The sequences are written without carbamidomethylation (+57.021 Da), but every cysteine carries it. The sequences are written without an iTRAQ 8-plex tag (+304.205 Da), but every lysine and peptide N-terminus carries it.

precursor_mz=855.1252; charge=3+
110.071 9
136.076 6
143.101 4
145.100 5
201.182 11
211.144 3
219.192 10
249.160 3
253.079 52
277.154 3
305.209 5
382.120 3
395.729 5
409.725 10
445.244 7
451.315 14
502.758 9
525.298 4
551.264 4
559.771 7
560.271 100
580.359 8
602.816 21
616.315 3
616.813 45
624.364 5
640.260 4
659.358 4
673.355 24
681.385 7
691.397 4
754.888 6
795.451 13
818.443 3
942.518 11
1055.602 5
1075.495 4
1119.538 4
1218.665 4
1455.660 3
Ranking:
1) GYVGHADDILYLFSQEK (99%)
Calculated monoisotopic mass: 2562.3580 Da
Bonds covered: 14 of 16
Measured neutral mass: 2562.354 Da
Assignments:
110.07,Imm-H
136.08,Imm-Y
249.16,LY-CO internal
277.15,LY internal
305.21,cleaved tag
409.73,b5++
445.24,b6++
451.32,y1
502.76,b7++
525.30,b2
551.26,b8-H2O++
560.27,b8++
580.36,y2
616.81,b9++
624.36,b3
673.36,b10++
681.39,b4
691.40,y3-NH3
754.89,b11++
795.45,y4
818.44,b5
942.52,y5
1055.60,y6
1119.54,b8
1218.67,y7

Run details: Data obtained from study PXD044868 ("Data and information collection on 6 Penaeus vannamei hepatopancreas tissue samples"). The material is from Penaeus vannamei. Recorded for this sample: material: hepatopancreas; treatment: white spot syndrome virus infection; time: 12 h post infection. Cleaved with trypsin. Data acquired on Q Exactive HF.